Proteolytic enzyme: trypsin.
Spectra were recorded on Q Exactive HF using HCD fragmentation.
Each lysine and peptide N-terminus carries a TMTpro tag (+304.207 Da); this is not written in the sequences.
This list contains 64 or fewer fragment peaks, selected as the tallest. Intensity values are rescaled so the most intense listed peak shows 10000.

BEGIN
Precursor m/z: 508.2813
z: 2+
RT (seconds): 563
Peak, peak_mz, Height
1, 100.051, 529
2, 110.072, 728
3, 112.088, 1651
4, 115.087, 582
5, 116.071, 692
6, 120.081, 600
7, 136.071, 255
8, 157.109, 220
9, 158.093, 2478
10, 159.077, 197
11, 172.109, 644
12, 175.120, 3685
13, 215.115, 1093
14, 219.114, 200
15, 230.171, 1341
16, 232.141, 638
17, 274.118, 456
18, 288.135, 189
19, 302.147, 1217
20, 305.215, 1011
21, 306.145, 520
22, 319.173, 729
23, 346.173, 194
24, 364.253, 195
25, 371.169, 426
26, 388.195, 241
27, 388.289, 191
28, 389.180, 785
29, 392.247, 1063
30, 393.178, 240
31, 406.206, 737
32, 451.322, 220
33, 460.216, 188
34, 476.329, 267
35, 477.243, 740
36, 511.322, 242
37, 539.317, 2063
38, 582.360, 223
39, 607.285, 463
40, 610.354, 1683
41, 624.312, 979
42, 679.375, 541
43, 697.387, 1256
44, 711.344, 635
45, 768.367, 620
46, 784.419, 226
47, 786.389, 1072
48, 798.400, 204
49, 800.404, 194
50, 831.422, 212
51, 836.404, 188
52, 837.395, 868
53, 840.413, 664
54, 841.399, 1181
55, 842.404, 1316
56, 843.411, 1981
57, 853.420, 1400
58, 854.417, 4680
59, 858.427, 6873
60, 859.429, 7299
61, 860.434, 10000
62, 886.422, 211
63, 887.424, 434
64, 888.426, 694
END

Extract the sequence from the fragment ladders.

The precursor at m/z 508.2813, charge 2+, has a neutral mass of 1014.548 Da.

Stepping through the y ions from the C-terminus, beginning from water plus a proton (19.018):
y1 175.120: +156.102 = R
y2 232.141: +57.021 = G
y3 319.173: +87.032 = S
y4 406.206: +87.033 = S
y5 477.243: +71.037 = A
y6 624.312: +147.069 = F
From the last y ion to the intact peptide (MH+): 391.24 = S with the terminal +304.21

For the b series, read from the N-terminus and start from a proton (1.007):
b1 392.247: +391.240 = S with the terminal +304.21
b2 539.317: +147.070 = F
b3 610.354: +71.037 = A
b4 697.387: +87.033 = S
b5 784.419: +87.032 = S
Delta mass, final b ion to full peptide (MH+ minus water): 213.13 = a gap that fits G + R, or N + V (order open)

For the matched peptide, SFASSGR, the calculated mass is 1014.542 Da.

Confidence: 99%
Peak identities: {"imm R-NH3": 112.088, "imm F": 120.081, "y1-H2O": 157.109, "y1-NH3": 158.093, "y1": 175.120, "y2-NH3": 215.115, "y2": 232.141, "int FAS-H2O": 288.135, "y3-NH3": 302.147, "tag ion": 305.215, "int FAS": 306.145, "y3": 319.173, "a1": 364.253, "y4-H2O": 388.195, "y4-NH3": 389.180, "b1": 392.247, "int FASS": 393.178, "y4": 406.206, "y5-NH3": 460.216, "y5": 477.243, "a2": 511.322, "b2": 539.317, "a3": 582.360, "y6-NH3": 607.285, "b3": 610.354, "y6": 624.312, "b4-H2O": 679.375, "b4": 697.387, "b5": 784.419}